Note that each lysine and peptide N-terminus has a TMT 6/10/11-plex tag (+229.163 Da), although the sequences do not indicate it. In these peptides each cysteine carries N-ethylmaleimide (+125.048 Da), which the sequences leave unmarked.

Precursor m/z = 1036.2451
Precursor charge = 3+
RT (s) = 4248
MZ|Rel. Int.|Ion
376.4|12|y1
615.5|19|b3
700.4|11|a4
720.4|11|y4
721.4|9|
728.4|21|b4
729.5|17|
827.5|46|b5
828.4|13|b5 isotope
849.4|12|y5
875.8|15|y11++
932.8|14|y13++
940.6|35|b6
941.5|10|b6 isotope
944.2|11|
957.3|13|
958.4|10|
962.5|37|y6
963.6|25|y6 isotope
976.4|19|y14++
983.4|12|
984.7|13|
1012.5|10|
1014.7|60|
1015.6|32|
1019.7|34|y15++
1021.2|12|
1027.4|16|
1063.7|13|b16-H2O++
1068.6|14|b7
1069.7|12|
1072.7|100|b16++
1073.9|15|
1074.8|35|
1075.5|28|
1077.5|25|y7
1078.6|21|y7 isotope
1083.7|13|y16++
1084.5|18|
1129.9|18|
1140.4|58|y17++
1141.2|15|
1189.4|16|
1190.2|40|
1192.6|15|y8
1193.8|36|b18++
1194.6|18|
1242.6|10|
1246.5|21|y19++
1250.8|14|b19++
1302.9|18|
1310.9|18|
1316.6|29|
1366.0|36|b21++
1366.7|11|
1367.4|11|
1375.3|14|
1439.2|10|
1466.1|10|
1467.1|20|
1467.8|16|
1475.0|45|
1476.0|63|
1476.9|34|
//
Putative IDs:
1. EQQIVIQSSGGLSKDDIENMVK at M+1 - very likely, 85%
Modifications: only the fixed ones
Matched intensity: 49%
Protein's organism: Mus musculus
Measured neutral mass: 3105.713 Da (M+1 peak)
Order not fixed by the main ion series: E1-Q3, L12-K14, M20-V21

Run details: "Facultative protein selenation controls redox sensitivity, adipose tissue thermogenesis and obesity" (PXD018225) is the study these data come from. This sample is of Mus musculus origin. The enzyme used for digestion was trypsin. Fragmentation by CID; spectra measured on LTQ Orbitrap Velos. The fragment scans are low resolution (about ±0.5 m/z).